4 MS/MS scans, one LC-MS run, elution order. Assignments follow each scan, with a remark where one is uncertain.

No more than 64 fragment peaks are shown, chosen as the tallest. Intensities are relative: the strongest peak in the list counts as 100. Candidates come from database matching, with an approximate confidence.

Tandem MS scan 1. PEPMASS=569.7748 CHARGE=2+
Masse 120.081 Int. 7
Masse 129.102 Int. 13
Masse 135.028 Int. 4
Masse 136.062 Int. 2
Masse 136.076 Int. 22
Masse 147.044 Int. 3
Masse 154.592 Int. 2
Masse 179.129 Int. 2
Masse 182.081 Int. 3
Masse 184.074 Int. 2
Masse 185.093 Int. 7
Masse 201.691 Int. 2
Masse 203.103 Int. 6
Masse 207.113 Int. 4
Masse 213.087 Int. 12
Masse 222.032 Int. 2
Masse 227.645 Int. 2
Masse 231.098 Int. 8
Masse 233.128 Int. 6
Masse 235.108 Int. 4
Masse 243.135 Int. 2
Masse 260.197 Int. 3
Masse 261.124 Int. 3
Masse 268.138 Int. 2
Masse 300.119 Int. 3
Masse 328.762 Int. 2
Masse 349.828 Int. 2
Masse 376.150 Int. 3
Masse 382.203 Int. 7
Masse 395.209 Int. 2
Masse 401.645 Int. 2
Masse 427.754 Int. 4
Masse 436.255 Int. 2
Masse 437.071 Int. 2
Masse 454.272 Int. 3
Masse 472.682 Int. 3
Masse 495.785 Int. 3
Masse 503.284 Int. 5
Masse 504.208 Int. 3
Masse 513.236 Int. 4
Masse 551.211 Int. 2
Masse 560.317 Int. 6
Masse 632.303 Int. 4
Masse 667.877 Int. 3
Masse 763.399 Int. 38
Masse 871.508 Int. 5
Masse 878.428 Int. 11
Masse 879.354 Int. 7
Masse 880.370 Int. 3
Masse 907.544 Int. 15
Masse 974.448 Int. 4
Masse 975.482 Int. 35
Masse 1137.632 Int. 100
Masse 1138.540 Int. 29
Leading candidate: YPDPYGGEKL
Estimated confidence: 0.99
Precursor error: +0.7 ppm
Protein's organism: Homo sapiens
Order not shown by the fragments: P4-Y5, G6-E8, K9-L10
Ion assignments:
Masse 120.081 Int. 7 = ?
Masse 129.102 Int. 13 = ?
Masse 135.028 Int. 4 = ?
Masse 136.062 Int. 2 = ?
Masse 136.076 Int. 22 = immonium Y
Masse 147.044 Int. 3 = ?
Masse 154.592 Int. 2 = ?
Masse 179.129 Int. 2 = ?
Masse 182.081 Int. 3 = ?
Masse 184.074 Int. 2 = ?
Masse 185.093 Int. 7 = ?
Masse 201.691 Int. 2 = ?
Masse 203.103 Int. 6 = ?
Masse 207.113 Int. 4 = ?
Masse 213.087 Int. 12 = ?
Masse 222.032 Int. 2 = ?
Masse 227.645 Int. 2 = ?
Masse 231.098 Int. 8 = ?
Masse 233.128 Int. 6 = a2
Masse 235.108 Int. 4 = ?
Masse 243.135 Int. 2 = ?
Masse 260.197 Int. 3 = y2
Masse 261.124 Int. 3 = b2
Masse 268.138 Int. 2 = ?
Masse 300.119 Int. 3 = ?
Masse 328.762 Int. 2 = ?
Masse 349.828 Int. 2 = ?
Masse 376.150 Int. 3 = b3
Masse 382.203 Int. 7 = y7++
Masse 395.209 Int. 2 = ?
Masse 401.645 Int. 2 = ?
Masse 427.754 Int. 4 = ?
Masse 436.255 Int. 2 = ?
Masse 437.071 Int. 2 = ?
Masse 454.272 Int. 3 = ?
Masse 472.682 Int. 3 = ?
Masse 495.785 Int. 3 = ?
Masse 503.284 Int. 5 = y5
Masse 504.208 Int. 3 = PYGGE internal
Masse 513.236 Int. 4 = ?
Masse 551.211 Int. 2 = ?
Masse 560.317 Int. 6 = ?
Masse 632.303 Int. 4 = PYGGEK internal
Masse 667.877 Int. 3 = ?
Masse 763.399 Int. 38 = y7
Masse 871.508 Int. 5 = ?
Masse 878.428 Int. 11 = y8
Masse 879.354 Int. 7 = b8
Masse 880.370 Int. 3 = ?
Masse 907.544 Int. 15 = ?
Masse 974.448 Int. 4 = ?
Masse 975.482 Int. 35 = y9
Masse 1137.632 Int. 100 = ?
Masse 1138.540 Int. 29 = prec

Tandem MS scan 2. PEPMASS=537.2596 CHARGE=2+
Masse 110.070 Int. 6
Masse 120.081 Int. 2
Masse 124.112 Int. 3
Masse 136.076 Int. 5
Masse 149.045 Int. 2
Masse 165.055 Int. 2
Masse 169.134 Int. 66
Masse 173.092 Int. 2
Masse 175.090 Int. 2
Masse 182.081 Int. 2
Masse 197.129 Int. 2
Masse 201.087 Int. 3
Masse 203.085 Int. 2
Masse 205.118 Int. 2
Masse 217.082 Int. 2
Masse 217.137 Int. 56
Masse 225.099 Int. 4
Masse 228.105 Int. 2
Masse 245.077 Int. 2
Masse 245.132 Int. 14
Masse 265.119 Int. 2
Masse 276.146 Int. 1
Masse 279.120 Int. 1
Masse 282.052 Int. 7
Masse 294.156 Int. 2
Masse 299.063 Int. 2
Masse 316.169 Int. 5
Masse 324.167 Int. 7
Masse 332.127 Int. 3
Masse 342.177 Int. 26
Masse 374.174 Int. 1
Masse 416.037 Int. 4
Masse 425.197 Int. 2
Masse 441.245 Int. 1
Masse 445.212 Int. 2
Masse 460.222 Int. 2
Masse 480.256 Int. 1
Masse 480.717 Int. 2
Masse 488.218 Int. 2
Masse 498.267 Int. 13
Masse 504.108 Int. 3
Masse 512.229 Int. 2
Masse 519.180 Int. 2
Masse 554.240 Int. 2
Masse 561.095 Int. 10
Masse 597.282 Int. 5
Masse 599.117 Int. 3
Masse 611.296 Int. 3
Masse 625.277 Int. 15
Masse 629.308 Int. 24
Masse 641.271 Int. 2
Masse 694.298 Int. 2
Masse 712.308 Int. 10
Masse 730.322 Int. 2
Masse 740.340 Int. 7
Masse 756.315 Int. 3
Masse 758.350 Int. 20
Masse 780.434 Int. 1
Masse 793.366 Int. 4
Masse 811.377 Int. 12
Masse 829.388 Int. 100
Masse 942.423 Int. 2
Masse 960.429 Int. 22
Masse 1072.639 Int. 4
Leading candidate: LMAEMGVHSV
Estimated confidence: 0.99
Precursor error: +0.1 ppm
Protein's organism: Homo sapiens
Order not shown by the fragments: S9-V10
Ion assignments:
Masse 110.070 Int. 6 = immonium H
Masse 120.081 Int. 2 = ?
Masse 124.112 Int. 3 = ?
Masse 136.076 Int. 5 = ?
Masse 149.045 Int. 2 = ?
Masse 165.055 Int. 2 = ?
Masse 169.134 Int. 66 = ?
Masse 173.092 Int. 2 = AE-CO internal
Masse 175.090 Int. 2 = MA-CO internal
Masse 182.081 Int. 2 = ?
Masse 197.129 Int. 2 = ?
Masse 201.087 Int. 3 = AE internal
Masse 203.085 Int. 2 = MA internal
Masse 205.118 Int. 2 = y2
Masse 217.082 Int. 2 = ?
Masse 217.137 Int. 56 = a2
Masse 225.099 Int. 4 = HS internal
Masse 228.105 Int. 2 = ?
Masse 245.077 Int. 2 = ?
Masse 245.132 Int. 14 = b2
Masse 265.119 Int. 2 = ?
Masse 276.146 Int. 1 = ?
Masse 279.120 Int. 1 = ?
Masse 282.052 Int. 7 = ?
Masse 294.156 Int. 2 = GVH internal
Masse 299.063 Int. 2 = ?
Masse 316.169 Int. 5 = b3
Masse 324.167 Int. 7 = y3-H2O
Masse 332.127 Int. 3 = MAE internal
Masse 342.177 Int. 26 = y3
Masse 374.174 Int. 1 = ?
Masse 416.037 Int. 4 = ?
Masse 425.197 Int. 2 = MGVH internal
Masse 441.245 Int. 1 = y4
Masse 445.212 Int. 2 = b4
Masse 460.222 Int. 2 = ?
Masse 480.256 Int. 1 = y5-H2O
Masse 480.717 Int. 2 = y9++
Masse 488.218 Int. 2 = ?
Masse 498.267 Int. 13 = y5
Masse 504.108 Int. 3 = ?
Masse 512.229 Int. 2 = ?
Masse 519.180 Int. 2 = ?
Masse 554.240 Int. 2 = ?
Masse 561.095 Int. 10 = ?
Masse 597.282 Int. 5 = ?
Masse 599.117 Int. 3 = ?
Masse 611.296 Int. 3 = y6-H2O
Masse 625.277 Int. 15 = ?
Masse 629.308 Int. 24 = y6
Masse 641.271 Int. 2 = ?
Masse 694.298 Int. 2 = ?
Masse 712.308 Int. 10 = ?
Masse 730.322 Int. 2 = ?
Masse 740.340 Int. 7 = y7-H2O
Masse 756.315 Int. 3 = ?
Masse 758.350 Int. 20 = y7
Masse 780.434 Int. 1 = ?
Masse 793.366 Int. 4 = ?
Masse 811.377 Int. 12 = y8-H2O
Masse 829.388 Int. 100 = y8
Masse 942.423 Int. 2 = y9-H2O
Masse 960.429 Int. 22 = y9
Masse 1072.639 Int. 4 = ?

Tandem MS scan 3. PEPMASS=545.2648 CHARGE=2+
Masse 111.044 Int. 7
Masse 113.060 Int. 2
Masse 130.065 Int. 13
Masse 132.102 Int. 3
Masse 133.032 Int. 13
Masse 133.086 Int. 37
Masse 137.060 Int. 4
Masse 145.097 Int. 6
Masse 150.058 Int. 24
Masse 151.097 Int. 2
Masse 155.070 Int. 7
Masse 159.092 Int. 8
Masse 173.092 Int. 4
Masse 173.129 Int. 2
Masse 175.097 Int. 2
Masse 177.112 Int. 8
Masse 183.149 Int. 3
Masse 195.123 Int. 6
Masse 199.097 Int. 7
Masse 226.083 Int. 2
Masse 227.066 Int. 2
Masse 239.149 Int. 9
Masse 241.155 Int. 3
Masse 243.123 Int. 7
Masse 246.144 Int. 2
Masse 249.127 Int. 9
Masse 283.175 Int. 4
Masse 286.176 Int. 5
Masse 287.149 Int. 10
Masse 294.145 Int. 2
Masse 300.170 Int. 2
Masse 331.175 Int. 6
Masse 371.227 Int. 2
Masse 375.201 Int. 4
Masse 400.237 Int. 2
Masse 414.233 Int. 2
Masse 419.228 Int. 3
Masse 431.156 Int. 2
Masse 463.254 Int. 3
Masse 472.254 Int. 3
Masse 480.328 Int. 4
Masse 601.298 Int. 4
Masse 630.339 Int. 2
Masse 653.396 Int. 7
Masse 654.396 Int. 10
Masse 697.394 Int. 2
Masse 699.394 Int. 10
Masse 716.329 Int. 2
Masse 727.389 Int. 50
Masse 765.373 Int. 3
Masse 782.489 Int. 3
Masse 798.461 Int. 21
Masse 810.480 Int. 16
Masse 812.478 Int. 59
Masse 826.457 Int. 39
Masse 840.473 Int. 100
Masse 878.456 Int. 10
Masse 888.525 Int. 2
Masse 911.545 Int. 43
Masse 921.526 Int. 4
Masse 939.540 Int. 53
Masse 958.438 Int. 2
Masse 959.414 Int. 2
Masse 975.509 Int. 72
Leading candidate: TAIWEDQNL
Estimated confidence: 0.90
Precursor error: +1.1 ppm
Protein's organism: Homo sapiens
Order not shown by the fragments: T1-A2
Ion assignments:
Masse 111.044 Int. 7 = ?
Masse 113.060 Int. 2 = ?
Masse 130.065 Int. 13 = ?
Masse 132.102 Int. 3 = y1
Masse 133.032 Int. 13 = ?
Masse 133.086 Int. 37 = ?
Masse 137.060 Int. 4 = ?
Masse 145.097 Int. 6 = a2
Masse 150.058 Int. 24 = ?
Masse 151.097 Int. 2 = ?
Masse 155.070 Int. 7 = ?
Masse 159.092 Int. 8 = immonium W
Masse 173.092 Int. 4 = b2
Masse 173.129 Int. 2 = ?
Masse 175.097 Int. 2 = ?
Masse 177.112 Int. 8 = ?
Masse 183.149 Int. 3 = ?
Masse 195.123 Int. 6 = ?
Masse 199.097 Int. 7 = ?
Masse 226.083 Int. 2 = ?
Masse 227.066 Int. 2 = ?
Masse 239.149 Int. 9 = ?
Masse 241.155 Int. 3 = ?
Masse 243.123 Int. 7 = ?
Masse 246.144 Int. 2 = y2
Masse 249.127 Int. 9 = ?
Masse 283.175 Int. 4 = ?
Masse 286.176 Int. 5 = b3
Masse 287.149 Int. 10 = ?
Masse 294.145 Int. 2 = ?
Masse 300.170 Int. 2 = ?
Masse 331.175 Int. 6 = ?
Masse 371.227 Int. 2 = ?
Masse 375.201 Int. 4 = ?
Masse 400.237 Int. 2 = ?
Masse 414.233 Int. 2 = ?
Masse 419.228 Int. 3 = ?
Masse 431.156 Int. 2 = ?
Masse 463.254 Int. 3 = ?
Masse 472.254 Int. 3 = b4
Masse 480.328 Int. 4 = ?
Masse 601.298 Int. 4 = b5
Masse 630.339 Int. 2 = ?
Masse 653.396 Int. 7 = ?
Masse 654.396 Int. 10 = ?
Masse 697.394 Int. 2 = ?
Masse 699.394 Int. 10 = ?
Masse 716.329 Int. 2 = b6
Masse 727.389 Int. 50 = ?
Masse 765.373 Int. 3 = ?
Masse 782.489 Int. 3 = ?
Masse 798.461 Int. 21 = ?
Masse 810.480 Int. 16 = ?
Masse 812.478 Int. 59 = ?
Masse 826.457 Int. 39 = ?
Masse 840.473 Int. 100 = ?
Masse 878.456 Int. 10 = ?
Masse 888.525 Int. 2 = ?
Masse 911.545 Int. 43 = ?
Masse 921.526 Int. 4 = ?
Masse 939.540 Int. 53 = ?
Masse 958.438 Int. 2 = ?
Masse 959.414 Int. 2 = ?
Masse 975.509 Int. 72 = ?
Likely co-fragmented peptide: IPLRSSWVM, charge 2, m/z 544.80; its peaks: 150.058 [y1]; 249.127 [y2]; 480.328 [b4]; 654.396 [b6]; 765.373 [y6]; 840.473 [b7]; 878.456 [y7]; 939.540 [b8]; 975.509 [y8]

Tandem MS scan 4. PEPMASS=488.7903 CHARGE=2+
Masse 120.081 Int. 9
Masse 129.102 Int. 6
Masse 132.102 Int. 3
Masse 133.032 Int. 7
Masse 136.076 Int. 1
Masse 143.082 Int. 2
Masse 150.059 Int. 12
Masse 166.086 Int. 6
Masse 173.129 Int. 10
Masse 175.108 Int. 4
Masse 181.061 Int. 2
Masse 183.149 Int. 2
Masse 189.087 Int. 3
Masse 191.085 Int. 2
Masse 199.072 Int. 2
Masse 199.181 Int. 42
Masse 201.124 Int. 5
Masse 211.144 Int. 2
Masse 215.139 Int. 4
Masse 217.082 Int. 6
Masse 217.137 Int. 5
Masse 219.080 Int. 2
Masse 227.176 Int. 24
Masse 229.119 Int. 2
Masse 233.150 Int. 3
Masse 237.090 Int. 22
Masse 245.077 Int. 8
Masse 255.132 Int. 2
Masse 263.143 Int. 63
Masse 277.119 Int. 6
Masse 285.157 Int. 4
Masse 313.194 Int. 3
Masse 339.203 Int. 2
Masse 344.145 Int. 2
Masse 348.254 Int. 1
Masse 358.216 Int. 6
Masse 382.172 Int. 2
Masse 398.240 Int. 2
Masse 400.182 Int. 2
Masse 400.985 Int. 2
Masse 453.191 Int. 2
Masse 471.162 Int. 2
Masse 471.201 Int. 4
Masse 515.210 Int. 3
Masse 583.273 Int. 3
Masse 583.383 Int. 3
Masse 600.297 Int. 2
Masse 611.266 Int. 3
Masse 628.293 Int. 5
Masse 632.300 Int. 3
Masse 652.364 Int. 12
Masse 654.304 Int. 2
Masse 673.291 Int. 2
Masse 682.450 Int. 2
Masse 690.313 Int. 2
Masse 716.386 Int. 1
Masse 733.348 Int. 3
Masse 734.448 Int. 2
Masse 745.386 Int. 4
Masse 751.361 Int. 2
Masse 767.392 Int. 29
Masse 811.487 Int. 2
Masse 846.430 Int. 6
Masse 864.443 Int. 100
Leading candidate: LEKVLVEF
Estimated confidence: 0.70
Ion assignments:
Masse 120.081 Int. 9 = immonium F
Masse 129.102 Int. 6 = ?
Masse 132.102 Int. 3 = ?
Masse 133.032 Int. 7 = ?
Masse 136.076 Int. 1 = ?
Masse 143.082 Int. 2 = ?
Masse 150.059 Int. 12 = ?
Masse 166.086 Int. 6 = y1
Masse 173.129 Int. 10 = ?
Masse 175.108 Int. 4 = ?
Masse 181.061 Int. 2 = ?
Masse 183.149 Int. 2 = ?
Masse 189.087 Int. 3 = ?
Masse 191.085 Int. 2 = ?
Masse 199.072 Int. 2 = ?
Masse 199.181 Int. 42 = ?
Masse 201.124 Int. 5 = ?
Masse 211.144 Int. 2 = ?
Masse 215.139 Int. 4 = a2
Masse 217.082 Int. 6 = ?
Masse 217.137 Int. 5 = ?
Masse 219.080 Int. 2 = ?
Masse 227.176 Int. 24 = ?
Masse 229.119 Int. 2 = ?
Masse 233.150 Int. 3 = ?
Masse 237.090 Int. 22 = ?
Masse 245.077 Int. 8 = ?
Masse 255.132 Int. 2 = ?
Masse 263.143 Int. 63 = ?
Masse 277.119 Int. 6 = y2-H2O
Masse 285.157 Int. 4 = ?
Masse 313.194 Int. 3 = ?
Masse 339.203 Int. 2 = ?
Masse 344.145 Int. 2 = ?
Masse 348.254 Int. 1 = ?
Masse 358.216 Int. 6 = ?
Masse 382.172 Int. 2 = ?
Masse 398.240 Int. 2 = ?
Masse 400.182 Int. 2 = ?
Masse 400.985 Int. 2 = ?
Masse 453.191 Int. 2 = ?
Masse 471.162 Int. 2 = ?
Masse 471.201 Int. 4 = ?
Masse 515.210 Int. 3 = ?
Masse 583.273 Int. 3 = ?
Masse 583.383 Int. 3 = b5
Masse 600.297 Int. 2 = ?
Masse 611.266 Int. 3 = ?
Masse 628.293 Int. 5 = ?
Masse 632.300 Int. 3 = ?
Masse 652.364 Int. 12 = ?
Masse 654.304 Int. 2 = ?
Masse 673.291 Int. 2 = ?
Masse 682.450 Int. 2 = b6
Masse 690.313 Int. 2 = ?
Masse 716.386 Int. 1 = ?
Masse 733.348 Int. 3 = ?
Masse 734.448 Int. 2 = y6
Masse 745.386 Int. 4 = ?
Masse 751.361 Int. 2 = ?
Masse 767.392 Int. 29 = ?
Masse 811.487 Int. 2 = b7
Masse 846.430 Int. 6 = ?
Masse 864.443 Int. 100 = ?

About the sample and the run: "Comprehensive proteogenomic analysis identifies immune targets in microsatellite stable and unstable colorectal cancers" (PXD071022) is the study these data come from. Sample from Homo sapiens. Digestion: none; peptides measured without protease treatment. Spectrometer: Orbitrap Ascend.